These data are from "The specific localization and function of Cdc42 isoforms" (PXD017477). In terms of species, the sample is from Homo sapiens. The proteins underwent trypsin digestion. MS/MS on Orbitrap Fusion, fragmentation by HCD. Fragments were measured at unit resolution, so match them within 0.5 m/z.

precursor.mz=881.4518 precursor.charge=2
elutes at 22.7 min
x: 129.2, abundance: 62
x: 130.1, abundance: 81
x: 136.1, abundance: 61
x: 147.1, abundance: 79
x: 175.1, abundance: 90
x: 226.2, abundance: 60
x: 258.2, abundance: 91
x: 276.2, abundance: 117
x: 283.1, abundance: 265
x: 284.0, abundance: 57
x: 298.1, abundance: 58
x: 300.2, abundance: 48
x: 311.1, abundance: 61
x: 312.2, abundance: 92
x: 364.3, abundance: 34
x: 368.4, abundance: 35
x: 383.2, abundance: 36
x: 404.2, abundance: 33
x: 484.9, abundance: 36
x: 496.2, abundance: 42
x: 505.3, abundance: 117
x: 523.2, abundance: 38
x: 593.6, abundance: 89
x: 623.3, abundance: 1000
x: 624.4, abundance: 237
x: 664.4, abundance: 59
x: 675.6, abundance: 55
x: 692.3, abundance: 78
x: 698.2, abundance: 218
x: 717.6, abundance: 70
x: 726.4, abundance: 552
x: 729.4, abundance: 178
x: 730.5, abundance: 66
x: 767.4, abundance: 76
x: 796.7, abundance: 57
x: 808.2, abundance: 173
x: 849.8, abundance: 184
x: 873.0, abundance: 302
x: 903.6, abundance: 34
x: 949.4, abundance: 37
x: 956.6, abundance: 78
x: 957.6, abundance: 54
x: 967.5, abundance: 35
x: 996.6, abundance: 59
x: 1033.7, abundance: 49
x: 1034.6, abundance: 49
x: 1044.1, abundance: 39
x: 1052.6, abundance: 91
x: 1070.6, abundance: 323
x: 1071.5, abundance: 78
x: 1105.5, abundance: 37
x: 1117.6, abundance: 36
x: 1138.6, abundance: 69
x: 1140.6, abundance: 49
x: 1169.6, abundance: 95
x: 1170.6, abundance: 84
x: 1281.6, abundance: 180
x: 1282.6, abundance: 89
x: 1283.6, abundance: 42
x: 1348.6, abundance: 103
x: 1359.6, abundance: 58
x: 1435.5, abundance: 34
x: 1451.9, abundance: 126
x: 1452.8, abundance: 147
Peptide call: FYGPQVNNISHTKEK (confident)
Precursor mass error: +2.5 ppm
Share of listed intensity explained: 47%
Backbone bonds with an ion: 11 of 14
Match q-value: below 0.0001
Protein match: Actin nucleation-promoting factor WASL (WASL, O00401)
Residues whose order the peaks leave open: P4-Q5, N8-I9, S10-H11
Peak identities:
x: 129.2, abundance: 62, annotation: y1-H2O
x: 130.1, abundance: 81, annotation: y1-NH3
x: 136.1, abundance: 61, annotation: Y immonium
x: 147.1, abundance: 79, annotation: y1
x: 175.1, abundance: 90, annotation: ?
x: 226.2, abundance: 60, annotation: ?
x: 258.2, abundance: 91, annotation: y2-H2O
x: 276.2, abundance: 117, annotation: y2
x: 283.1, abundance: 265, annotation: a2
x: 284.0, abundance: 57, annotation: ?
x: 298.1, abundance: 58, annotation: ?
x: 300.2, abundance: 48, annotation: ?
x: 311.1, abundance: 61, annotation: b2
x: 312.2, abundance: 92, annotation: ?
x: 364.3, abundance: 34, annotation: ?
x: 368.4, abundance: 35, annotation: ?
x: 383.2, abundance: 36, annotation: ?
x: 404.2, abundance: 33, annotation: y3
x: 484.9, abundance: 36, annotation: ?
x: 496.2, abundance: 42, annotation: ?
x: 505.3, abundance: 117, annotation: y4
x: 523.2, abundance: 38, annotation: ?
x: 593.6, abundance: 89, annotation: ?
x: 623.3, abundance: 1000, annotation: ?
x: 624.4, abundance: 237, annotation: ?
x: 664.4, abundance: 59, annotation: a6
x: 675.6, abundance: 55, annotation: ?
x: 692.3, abundance: 78, annotation: b6
x: 698.2, abundance: 218, annotation: y12 2+
x: 717.6, abundance: 70, annotation: ?
x: 726.4, abundance: 552, annotation: y13 2+
x: 729.4, abundance: 178, annotation: y6
x: 730.5, abundance: 66, annotation: y6 isotope
x: 767.4, abundance: 76, annotation: ?
x: 796.7, abundance: 57, annotation: ?
x: 808.2, abundance: 173, annotation: y14 2+
x: 849.8, abundance: 184, annotation: ?
x: 873.0, abundance: 302, annotation: ?
x: 903.6, abundance: 34, annotation: b8-NH3
x: 949.4, abundance: 37, annotation: ?
x: 956.6, abundance: 78, annotation: y8
x: 957.6, abundance: 54, annotation: y8 isotope
x: 967.5, abundance: 35, annotation: ?
x: 996.6, abundance: 59, annotation: ?
x: 1033.7, abundance: 49, annotation: b9
x: 1034.6, abundance: 49, annotation: ?
x: 1044.1, abundance: 39, annotation: ?
x: 1052.6, abundance: 91, annotation: y9-H2O
x: 1070.6, abundance: 323, annotation: y9
x: 1071.5, abundance: 78, annotation: y9 isotope
x: 1105.5, abundance: 37, annotation: ?
x: 1117.6, abundance: 36, annotation: ?
x: 1138.6, abundance: 69, annotation: ?
x: 1140.6, abundance: 49, annotation: ?
x: 1169.6, abundance: 95, annotation: y10
x: 1170.6, abundance: 84, annotation: y10 isotope
x: 1281.6, abundance: 180, annotation: ?
x: 1282.6, abundance: 89, annotation: ?
x: 1283.6, abundance: 42, annotation: ?
x: 1348.6, abundance: 103, annotation: ?
x: 1359.6, abundance: 58, annotation: ?
x: 1435.5, abundance: 34, annotation: ?
x: 1451.9, abundance: 126, annotation: y13
x: 1452.8, abundance: 147, annotation: ?